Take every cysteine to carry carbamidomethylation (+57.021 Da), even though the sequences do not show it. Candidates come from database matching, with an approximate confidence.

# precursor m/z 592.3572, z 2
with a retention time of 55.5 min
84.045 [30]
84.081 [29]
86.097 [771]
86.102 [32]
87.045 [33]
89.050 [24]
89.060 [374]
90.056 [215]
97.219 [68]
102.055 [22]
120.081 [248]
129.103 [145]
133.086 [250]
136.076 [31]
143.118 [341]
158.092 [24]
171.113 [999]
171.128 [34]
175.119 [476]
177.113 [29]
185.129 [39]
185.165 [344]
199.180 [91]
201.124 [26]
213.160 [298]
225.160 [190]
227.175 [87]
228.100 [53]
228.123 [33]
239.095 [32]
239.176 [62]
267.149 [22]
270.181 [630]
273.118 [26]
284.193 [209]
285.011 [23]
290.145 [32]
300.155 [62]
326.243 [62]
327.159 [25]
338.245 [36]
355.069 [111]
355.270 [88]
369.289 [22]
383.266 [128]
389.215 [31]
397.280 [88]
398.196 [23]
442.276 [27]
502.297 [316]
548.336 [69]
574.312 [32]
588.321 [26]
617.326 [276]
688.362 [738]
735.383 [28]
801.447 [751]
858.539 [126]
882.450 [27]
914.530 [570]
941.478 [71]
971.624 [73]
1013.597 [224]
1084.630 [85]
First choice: VAVLLADLVDR
Estimated confidence: firm
Other contenders: n/a
Mods: none | Formula: C53H94N14O16 | Calculated monoisotopic mass: 1182.6972 Da | Precursor error: +2.2 ppm | Matched intensity: 72% | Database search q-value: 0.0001 | Measured neutral mass: 1182.700 Da | Residues whose order the peaks leave open: none
Explained peaks:
84.045 [30] (?)
84.081 [29] (?)
86.097 [771] (immonium L/I)
86.102 [32] (?)
87.045 [33] (?)
89.050 [24] (?)
89.060 [374] (?)
90.056 [215] (?)
97.219 [68] (?)
102.055 [22] (?)
120.081 [248] (?)
129.103 [145] (?)
133.086 [250] (?)
136.076 [31] (?)
143.118 [341] (a2)
158.092 [24] (y1-NH3)
171.113 [999] (b2)
171.128 [34] (?)
175.119 [476] (y1)
177.113 [29] (?)
185.129 [39] (internal LA)
185.165 [344] (internal VL-CO)
199.180 [91] (internal LL-CO)
201.124 [26] (?)
213.160 [298] (internal VL)
225.160 [190] (?)
227.175 [87] (internal LL)
228.100 [53] (?)
228.123 [33] (?)
239.095 [32] (?)
239.176 [62] (?)
267.149 [22] (?)
270.181 [630] (b3)
273.118 [26] (y2-NH3)
284.193 [209] (?)
285.011 [23] (?)
290.145 [32] (y2)
300.155 [62] (internal LAD)
326.243 [62] (internal VLL)
327.159 [25] (?)
338.245 [36] (?)
355.069 [111] (?)
355.270 [88] (a4)
369.289 [22] (?)
383.266 [128] (b4)
389.215 [31] (y3)
397.280 [88] (internal AVLL)
398.196 [23] (?)
442.276 [27] (?)
502.297 [316] (y4)
548.336 [69] (?)
574.312 [32] (?)
588.321 [26] (?)
617.326 [276] (y5)
688.362 [738] (y6)
735.383 [28] (?)
801.447 [751] (y7)
858.539 [126] (?)
882.450 [27] (?)
914.530 [570] (y8)
941.478 [71] (?)
971.624 [73] (?)
1013.597 [224] (y9)
1084.630 [85] (y10)

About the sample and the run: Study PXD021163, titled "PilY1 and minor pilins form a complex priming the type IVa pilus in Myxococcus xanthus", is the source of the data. The origin of the sample is Myxococcus xanthus DK 1622. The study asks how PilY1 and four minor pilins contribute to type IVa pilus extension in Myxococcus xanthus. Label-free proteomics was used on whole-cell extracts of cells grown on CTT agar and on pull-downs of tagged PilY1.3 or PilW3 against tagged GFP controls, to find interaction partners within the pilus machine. Recorded for this sample: strain: DK1622 derivative. Proteolysis was carried out with trypsin. MS/MS acquired on Q Exactive.